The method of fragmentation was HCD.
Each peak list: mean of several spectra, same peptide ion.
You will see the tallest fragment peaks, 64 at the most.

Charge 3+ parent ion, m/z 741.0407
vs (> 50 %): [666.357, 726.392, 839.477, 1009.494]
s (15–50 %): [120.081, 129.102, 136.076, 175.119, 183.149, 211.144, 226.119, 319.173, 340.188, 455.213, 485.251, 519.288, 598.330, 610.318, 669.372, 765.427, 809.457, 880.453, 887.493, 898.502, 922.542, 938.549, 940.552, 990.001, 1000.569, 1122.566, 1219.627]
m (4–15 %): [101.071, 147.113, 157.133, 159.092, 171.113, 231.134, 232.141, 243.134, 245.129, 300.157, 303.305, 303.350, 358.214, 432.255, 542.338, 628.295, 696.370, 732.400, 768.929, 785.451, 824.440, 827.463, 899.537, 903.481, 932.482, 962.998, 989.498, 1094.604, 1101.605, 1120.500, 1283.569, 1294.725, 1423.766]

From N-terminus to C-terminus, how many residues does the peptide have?
19 residues in total.

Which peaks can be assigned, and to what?
175.119,y1
485.251,y3
598.330,y4
669.372,y5
726.392,y6
839.477,y7
938.549,y8
1101.605,y9
903.481,y14^2
989.498,y16^2
1120.500,b10
1283.569,b11
226.119,b3-18
519.288,internal KQYV
101.071,Imm-Q
120.081,Imm-F
136.076,Imm-Y
159.092,Imm-W
990.001,y16^2 isotope

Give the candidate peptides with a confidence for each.
1. GSVDGWDFKQYVLGALFYR, 99%

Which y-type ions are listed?
y1, y3, y4, y5, y6, y7, y8, y9, y14 and y16.